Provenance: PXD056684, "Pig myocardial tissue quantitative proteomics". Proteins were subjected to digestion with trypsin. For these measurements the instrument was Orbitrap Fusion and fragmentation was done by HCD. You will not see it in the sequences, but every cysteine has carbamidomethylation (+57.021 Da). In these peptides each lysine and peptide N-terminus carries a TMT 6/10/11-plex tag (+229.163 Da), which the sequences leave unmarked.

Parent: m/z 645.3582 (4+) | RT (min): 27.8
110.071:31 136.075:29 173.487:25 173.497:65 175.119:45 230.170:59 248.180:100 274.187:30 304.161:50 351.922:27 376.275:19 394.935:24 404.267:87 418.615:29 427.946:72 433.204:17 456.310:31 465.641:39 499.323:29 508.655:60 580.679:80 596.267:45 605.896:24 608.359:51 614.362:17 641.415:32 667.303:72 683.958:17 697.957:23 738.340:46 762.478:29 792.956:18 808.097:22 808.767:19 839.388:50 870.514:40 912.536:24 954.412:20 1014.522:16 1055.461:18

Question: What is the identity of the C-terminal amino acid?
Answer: Arginine, R.

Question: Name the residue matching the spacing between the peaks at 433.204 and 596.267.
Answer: The spacing of 163.063 matches tyrosine (Y), whose residue mass is 163.063.

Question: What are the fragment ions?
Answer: y1 175.119, y2 304.161, y3 433.204, y4 596.267, y5 667.303, y6 738.340, y7 839.388, y8 954.412, y9 1055.461, b4²⁺ 605.896, b4³⁺ 404.267, b5²⁺ 641.415, b5³⁺ 427.946, b6²⁺ 697.957, b6³⁺ 465.641, b7²⁺ 762.478, b7³⁺ 508.655, b9²⁺ 870.514, b9³⁺ 580.679, b10³⁺ 614.362, H immonium 110.071, Y immonium 136.075, tag ion 230.170

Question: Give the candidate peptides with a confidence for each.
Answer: KKHEAIETDTAAYEER
Certainty: 99%